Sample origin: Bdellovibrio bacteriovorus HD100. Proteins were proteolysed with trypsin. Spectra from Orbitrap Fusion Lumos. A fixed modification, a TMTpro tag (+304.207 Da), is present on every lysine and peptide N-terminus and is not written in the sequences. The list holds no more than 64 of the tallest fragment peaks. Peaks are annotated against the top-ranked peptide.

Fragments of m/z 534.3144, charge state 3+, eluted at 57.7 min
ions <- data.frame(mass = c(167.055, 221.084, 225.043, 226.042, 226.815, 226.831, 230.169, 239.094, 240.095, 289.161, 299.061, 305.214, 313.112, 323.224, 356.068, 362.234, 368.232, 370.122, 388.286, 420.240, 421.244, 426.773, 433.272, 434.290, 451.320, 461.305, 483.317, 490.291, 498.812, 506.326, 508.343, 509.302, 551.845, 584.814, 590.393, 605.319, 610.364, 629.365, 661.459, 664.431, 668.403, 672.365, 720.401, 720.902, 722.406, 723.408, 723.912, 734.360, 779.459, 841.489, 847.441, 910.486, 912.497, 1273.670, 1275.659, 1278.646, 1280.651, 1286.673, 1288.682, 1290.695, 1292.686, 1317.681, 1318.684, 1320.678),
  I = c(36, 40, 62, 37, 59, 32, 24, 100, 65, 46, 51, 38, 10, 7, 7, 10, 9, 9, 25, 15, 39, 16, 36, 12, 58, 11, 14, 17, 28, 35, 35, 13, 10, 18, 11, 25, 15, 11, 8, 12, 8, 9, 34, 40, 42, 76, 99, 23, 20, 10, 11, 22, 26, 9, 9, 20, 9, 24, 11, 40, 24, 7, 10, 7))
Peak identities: y1 = 451.320, intact tag = 305.214, y5(2+) = 498.812, b3 = 605.319, b4 = 734.360, b2 = 490.291, y4(2+) = 434.290, b5 = 847.441, y2-17 = 590.393
Rank 1: NADELFRK
Match confidence: 0.90
Other possibilities: none close
Modifications: only the fixed ones
Elemental formula: C59[13C]14H119N15[15N]4O20
Precursor mass error: -1.0 ppm
Explained intensity: 13%
Bond coverage: 5 of 7
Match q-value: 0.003
Organism: Bdellovibrio bacteriovorus
Precursor neutral mass: 1599.921 Da
Stretches of unproven order: N1-A2, F6-R7